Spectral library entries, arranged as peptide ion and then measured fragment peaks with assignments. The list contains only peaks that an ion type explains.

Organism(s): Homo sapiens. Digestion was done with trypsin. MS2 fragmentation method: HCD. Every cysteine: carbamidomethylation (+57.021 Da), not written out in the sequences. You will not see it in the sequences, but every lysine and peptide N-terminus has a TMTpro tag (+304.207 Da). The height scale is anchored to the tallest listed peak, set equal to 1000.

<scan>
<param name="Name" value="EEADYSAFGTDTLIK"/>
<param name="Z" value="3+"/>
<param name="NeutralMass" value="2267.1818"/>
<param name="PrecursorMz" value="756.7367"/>
<mass_to_charge>120.081 136.076 159.076 199.071 205.097 217.082 279.098 305.216 306.145 434.259 451.321 563.302 564.406 634.330 677.489 778.541 893.567 912.427 981.449 999.459 1042.502 1051.628 1052.488 1070.497 1217.568</mass_to_charge>
<int>644 1000 72 108 70 192 51 131 44 74 771 111 683 65 142 84 65 192 233 244 52 44 159 379 125</int>
<label>"imm(F)" "imm(Y)" "internal-SA" "internal-TD-H2O" "internal-FG" "internal-TD" "internal-DY" "whole tag" "internal-SAF" "b1" "y1" "b2" "y2" "b3" "y3" "y4" "y5" "b5" "b6-H2O" "b6" "a7" "y7" "b7-H2O" "b7" "b8"</label>
</scan>
Chance of being right: 99%